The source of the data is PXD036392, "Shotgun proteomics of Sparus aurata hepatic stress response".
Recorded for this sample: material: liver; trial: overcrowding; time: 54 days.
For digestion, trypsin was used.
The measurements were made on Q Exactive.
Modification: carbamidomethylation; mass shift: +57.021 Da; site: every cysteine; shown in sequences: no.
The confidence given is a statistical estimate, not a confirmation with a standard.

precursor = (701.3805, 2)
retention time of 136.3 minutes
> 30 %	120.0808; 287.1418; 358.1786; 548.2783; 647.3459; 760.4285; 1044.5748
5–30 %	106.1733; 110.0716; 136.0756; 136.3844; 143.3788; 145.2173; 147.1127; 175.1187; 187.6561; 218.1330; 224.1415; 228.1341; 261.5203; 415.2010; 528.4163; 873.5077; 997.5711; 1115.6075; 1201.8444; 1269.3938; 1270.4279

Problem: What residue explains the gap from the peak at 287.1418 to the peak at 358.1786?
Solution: The gap equals 71.0368 and corresponds to alanine (A), which has a residue mass of 71.0371.

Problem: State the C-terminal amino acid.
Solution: Arginine (R).

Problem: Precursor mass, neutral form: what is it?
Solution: 1400.746 Da, obtained as 2 × (m/z − 1.00728).

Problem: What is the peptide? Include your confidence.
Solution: (ac)-MLAGNILVTGTNR
Chance of being right: 99%
Next best: n/a

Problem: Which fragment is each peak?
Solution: y1 at 175.12, y5 at 548.28, y6 at 647.35, y7 at 760.43, y8 at 873.51, y10 at 1044.57, y11 at 1115.61, b2 at 287.14, b3 at 358.18, b4 at 415.20, int(NI) at 228.13

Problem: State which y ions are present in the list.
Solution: y1, y5, y6, y7, y8, y10 and y11.

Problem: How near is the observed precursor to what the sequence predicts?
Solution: +1.3 ppm, based on a calculated m/z of 701.3796.